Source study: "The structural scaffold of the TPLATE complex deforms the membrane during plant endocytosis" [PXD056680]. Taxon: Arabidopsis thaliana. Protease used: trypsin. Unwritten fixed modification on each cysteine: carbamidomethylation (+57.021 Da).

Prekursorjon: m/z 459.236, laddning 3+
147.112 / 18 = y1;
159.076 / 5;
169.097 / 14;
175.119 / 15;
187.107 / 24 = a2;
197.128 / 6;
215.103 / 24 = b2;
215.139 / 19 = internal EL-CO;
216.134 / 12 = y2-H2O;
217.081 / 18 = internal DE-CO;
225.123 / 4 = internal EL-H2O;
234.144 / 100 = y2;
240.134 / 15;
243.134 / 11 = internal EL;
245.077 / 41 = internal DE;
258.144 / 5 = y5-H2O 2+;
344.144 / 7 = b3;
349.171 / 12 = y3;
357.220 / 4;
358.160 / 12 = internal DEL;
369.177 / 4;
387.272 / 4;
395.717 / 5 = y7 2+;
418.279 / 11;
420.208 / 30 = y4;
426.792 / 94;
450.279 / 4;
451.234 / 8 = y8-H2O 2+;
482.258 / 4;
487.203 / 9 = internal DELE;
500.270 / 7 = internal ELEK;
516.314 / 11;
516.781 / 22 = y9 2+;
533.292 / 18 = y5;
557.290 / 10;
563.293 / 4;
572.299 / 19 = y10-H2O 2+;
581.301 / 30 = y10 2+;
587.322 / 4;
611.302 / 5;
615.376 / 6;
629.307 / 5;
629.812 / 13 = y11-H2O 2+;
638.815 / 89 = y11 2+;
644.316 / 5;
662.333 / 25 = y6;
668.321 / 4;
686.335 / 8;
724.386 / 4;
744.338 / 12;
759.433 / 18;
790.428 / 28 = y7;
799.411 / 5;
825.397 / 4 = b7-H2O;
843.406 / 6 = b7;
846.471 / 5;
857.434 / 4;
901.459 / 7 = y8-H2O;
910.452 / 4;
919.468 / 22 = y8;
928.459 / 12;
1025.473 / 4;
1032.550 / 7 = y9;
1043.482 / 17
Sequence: VDELEKEIADSK
P(correct): 0.99
Intensity explained: 67% | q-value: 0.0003 | Measured neutral mass: 1374.686 Da | Order taken from the database: none